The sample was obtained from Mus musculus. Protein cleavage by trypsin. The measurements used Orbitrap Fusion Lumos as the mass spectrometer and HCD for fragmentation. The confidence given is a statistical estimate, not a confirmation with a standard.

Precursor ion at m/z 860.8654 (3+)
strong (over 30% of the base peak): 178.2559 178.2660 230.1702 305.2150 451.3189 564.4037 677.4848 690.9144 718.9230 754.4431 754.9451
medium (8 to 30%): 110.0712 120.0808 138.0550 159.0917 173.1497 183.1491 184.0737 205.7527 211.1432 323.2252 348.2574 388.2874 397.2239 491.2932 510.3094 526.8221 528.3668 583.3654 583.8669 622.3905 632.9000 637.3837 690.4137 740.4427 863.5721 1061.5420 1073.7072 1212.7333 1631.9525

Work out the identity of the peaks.
y1+ +K(tmtpro) 451.32
y2+ +L 564.40
y3+ +L 677.48
y4+ +W 863.57
y6+ +PL 1073.71
b1+ +(tmtpro)-W 491.29
b3++ +K(tmtpro)E 526.82
b4++ +L 583.37
b5++ +V 632.90
b6++ +D 690.41
b7++ +G 718.92
b8++ +A 754.44
int PLW 397.22
int PLWL 510.31
imm. W 159.09
intact tag 305.22
b4++ M+1 583.87
b6++ M+1 690.91
b8++ M+1 754.95

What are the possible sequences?
(tmtpro)-WK(tmtpro)ELVDGAPLWLLK(tmtpro)
Chance of being right: 99%